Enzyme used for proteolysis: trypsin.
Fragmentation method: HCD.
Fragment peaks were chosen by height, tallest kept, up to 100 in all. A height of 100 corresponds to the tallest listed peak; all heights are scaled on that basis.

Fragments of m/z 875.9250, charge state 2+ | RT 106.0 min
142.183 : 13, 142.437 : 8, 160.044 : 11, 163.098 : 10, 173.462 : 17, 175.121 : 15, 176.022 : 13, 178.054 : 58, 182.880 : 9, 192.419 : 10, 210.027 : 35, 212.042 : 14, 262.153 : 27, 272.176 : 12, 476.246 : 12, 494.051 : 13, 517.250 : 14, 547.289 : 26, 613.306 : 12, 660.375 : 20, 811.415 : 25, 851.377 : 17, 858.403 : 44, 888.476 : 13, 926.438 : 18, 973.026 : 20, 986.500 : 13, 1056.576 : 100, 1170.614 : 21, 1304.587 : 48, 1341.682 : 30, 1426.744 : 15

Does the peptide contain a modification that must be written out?
Yes. To be listed: oxidation on M3.

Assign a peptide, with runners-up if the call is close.
YVM[+15.9949]GNNPADLLAVDSR
Certainty: confident, 99%
Also possible: none close

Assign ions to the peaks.
175.121 is y1, 262.153 is y2, 476.246 is y4, 547.289 is y5, 660.375 is y6, 888.476 is y8, 1056.576 is y10, 1170.614 is y11, 1341.682 is y13